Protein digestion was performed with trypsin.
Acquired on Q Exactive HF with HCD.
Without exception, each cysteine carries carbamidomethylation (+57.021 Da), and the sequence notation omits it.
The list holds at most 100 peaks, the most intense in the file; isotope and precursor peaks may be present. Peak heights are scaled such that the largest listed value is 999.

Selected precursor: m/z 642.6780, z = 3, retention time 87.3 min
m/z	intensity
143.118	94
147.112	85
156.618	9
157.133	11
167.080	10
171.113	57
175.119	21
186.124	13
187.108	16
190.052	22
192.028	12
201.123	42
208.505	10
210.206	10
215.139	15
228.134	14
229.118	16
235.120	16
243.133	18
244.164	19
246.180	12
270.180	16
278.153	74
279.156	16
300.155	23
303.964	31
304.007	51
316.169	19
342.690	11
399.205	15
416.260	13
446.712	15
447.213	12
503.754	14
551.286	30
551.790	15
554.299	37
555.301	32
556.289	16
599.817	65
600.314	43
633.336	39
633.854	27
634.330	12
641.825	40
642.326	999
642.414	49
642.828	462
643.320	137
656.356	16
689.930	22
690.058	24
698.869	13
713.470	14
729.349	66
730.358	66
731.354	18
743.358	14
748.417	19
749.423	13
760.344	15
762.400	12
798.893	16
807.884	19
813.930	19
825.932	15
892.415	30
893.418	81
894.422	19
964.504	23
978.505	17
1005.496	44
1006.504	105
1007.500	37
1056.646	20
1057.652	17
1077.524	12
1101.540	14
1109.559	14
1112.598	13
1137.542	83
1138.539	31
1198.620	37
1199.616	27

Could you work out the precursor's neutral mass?
By the relation M = (m/z − 1.00728) × 3, M is 1925.012 Da.

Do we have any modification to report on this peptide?
No reportable modification.

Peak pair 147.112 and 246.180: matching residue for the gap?
Gap: 99.068 | Match: valine (V) | Residue mass: 99.068

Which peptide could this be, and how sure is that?
#1 GLEMALLPHAYEQNLVK - 99%

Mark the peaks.
m/z 143.118: a2
m/z 147.112: y1
m/z 171.113: b2
m/z 246.180: y2
m/z 300.155: b3
m/z 316.169: internal MAL
m/z 551.286: y9^2
m/z 551.790: y9^2 13C
m/z 599.817: y10^2
m/z 600.314: y10^2 13C
m/z 656.356: y11^2
m/z 748.417: y13^2
m/z 813.930: y14^2
m/z 964.504: y8
m/z 1198.620: y10
m/z 1199.616: y10 13C

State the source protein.
Conserved oligomeric Golgi complex subunit 7 (COG7, A2VDR8), residues 327 to 343.